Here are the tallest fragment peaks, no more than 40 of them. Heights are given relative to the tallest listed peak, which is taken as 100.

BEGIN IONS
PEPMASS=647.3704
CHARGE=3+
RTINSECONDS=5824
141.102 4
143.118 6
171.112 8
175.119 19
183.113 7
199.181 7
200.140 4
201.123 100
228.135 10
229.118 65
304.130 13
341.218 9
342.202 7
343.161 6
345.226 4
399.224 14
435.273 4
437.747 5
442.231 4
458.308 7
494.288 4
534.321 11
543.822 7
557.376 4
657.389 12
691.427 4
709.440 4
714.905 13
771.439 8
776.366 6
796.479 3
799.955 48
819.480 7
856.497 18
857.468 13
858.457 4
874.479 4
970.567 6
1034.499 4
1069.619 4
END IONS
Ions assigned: y1 175.119; y3 435.273; y7 874.479; y7++ 437.747; y8++ 494.288; y9++ 543.822; y11++ 657.389; y12++ 714.905; y13++ 771.439; y14++ 799.955; y15++ 856.497; b2 229.118; b3 342.202; b4 399.224; y7-NH3 857.468; y9-NH3 1069.619; a2 201.123; internal-IG-CO 143.118; internal-IG 171.112; internal-NL-CO 200.140; internal-NL 228.135; internal-IDN 343.161; internal-DNLV 442.231
Peptide call: DLIGIDNLVIPGREFIR, confident
Elemental formula: C88H146N24O25
Error: +0.1 ppm
Bond coverage: 10 of 16
Taxon: Bos taurus
Order not fixed by the main ion series: D1-L2, N7-L8, P11-E14, F15-I16

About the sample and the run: The sample was sourced from Bos taurus. Conditions of this sample: material: anterior pituitary; time: 21 weeks of age. The proteins were cleaved with trypsin. Instrument = Q Exactive HF; fragmentation = HCD.